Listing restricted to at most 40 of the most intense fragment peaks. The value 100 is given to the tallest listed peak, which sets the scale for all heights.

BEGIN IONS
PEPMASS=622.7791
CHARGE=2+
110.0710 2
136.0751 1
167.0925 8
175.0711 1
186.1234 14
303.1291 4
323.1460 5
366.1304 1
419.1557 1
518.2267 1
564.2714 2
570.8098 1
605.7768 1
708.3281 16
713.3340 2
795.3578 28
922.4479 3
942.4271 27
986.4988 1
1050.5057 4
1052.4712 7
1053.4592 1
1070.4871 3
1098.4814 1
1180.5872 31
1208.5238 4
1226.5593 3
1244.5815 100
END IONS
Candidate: SSQFSSGSQSSR
Chance of being right: 90%
PTMs: none
Elemental formula: C48H77N17O22
Calculated mass: 1243.5429 Da
Precursor mass error: +0.6 ppm
Intensity explained: 33%
Backbone bonds with an ion: 5 of 11
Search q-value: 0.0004
Measured neutral mass: 1243.544 Da
Specificity: one end was not made by the enzyme
Marked peaks: 564.2714 [y5], 708.3281 [y7 +SG], 795.3578 [y8 +S], 942.4271 [y9 +F], 1070.4871 [y10 +Q], 175.0711 [b2 +SS], 303.1291 [b3 +Q], 1052.4712 [y10-H2O], 1053.4592 [y10-NH3]

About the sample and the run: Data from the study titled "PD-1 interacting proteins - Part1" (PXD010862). organism=Mus musculus. Short-term expanded CD4+ T cells were lysed in n-dodecyl-β-maltoside buffer. Affinity purification was on Strep-Tactin beads with D-biotin elution, then tryptic digestion. Analysis was on an Orbitrap Fusion Lumos using DDA HCD for the spectral library and SWATH-MS for quantification. Conditions of this sample: material: CD4+ effector T cells; extract: Strep-Tactin affinity purification of PD-1 complexes. Enzyme used for proteolysis: trypsin. MS/MS acquired on Orbitrap Fusion Lumos. Fragment m/z values are singly charged equivalents where a charge could be assigned, and as recorded otherwise.